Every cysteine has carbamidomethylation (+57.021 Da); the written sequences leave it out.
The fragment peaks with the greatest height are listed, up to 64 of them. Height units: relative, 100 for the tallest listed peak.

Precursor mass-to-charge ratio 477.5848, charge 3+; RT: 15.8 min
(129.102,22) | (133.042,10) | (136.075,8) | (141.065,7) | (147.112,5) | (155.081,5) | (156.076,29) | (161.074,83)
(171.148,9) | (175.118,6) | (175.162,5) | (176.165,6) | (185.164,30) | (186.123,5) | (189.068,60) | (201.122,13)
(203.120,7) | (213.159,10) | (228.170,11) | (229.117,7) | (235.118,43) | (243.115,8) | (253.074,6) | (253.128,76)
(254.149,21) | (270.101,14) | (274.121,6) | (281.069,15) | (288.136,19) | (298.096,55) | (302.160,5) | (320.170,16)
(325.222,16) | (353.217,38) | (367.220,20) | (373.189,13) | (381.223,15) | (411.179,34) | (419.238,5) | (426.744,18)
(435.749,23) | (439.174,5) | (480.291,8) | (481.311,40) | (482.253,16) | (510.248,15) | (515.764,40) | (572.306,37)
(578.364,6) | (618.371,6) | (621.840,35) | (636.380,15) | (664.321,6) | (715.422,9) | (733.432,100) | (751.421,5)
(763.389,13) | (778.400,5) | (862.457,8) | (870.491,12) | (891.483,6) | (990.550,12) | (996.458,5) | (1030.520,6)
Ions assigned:
y1+	156.076
y2+	253.128
y3+	381.223
y4+	480.291
y6+	636.380
y7+	733.432
y7++	367.220
y8+	870.491
y8++	435.749
y9+	1030.520
y9++	515.764
y10++	572.306
y11++	621.840
b2+	189.068
b3+	288.136
y2-H2O+	235.118
a2+	161.074
int(PG)	155.081
int(VI-CO)	185.164
int(VI)	213.159
int(VK)	228.170
int(PGV)	254.149
int(CH-CO)	270.101
int(IC)	274.121
int(CH)	298.096
int(VKP)	325.222
int(PGVV)	353.217
int(VIC)	373.189
int(ICH)	411.179
int(PGVVK)	481.311
int(VICH)	510.248
int(PGVVKP)	578.364
imm(C(cam))	133.042
ID: GMVICHPGVVKPH
Probability: 99%
Modifications: only the fixed ones; Explained intensity: 78%; Bonds covered: 10 of 12; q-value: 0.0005; Stretches of unproven order: G1-M2, G8-V9

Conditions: Sample details: organism: mouse gut microbiome with Escherichia coli spike-in; material: feces peptides spiked with E. coli peptides; treatment: 13C-labeled E. coli peptide spike-in; dose: 50 atom% 13C. Cleaved with trypsin. MS2 spectra: HCD, acquired on Orbitrap Fusion.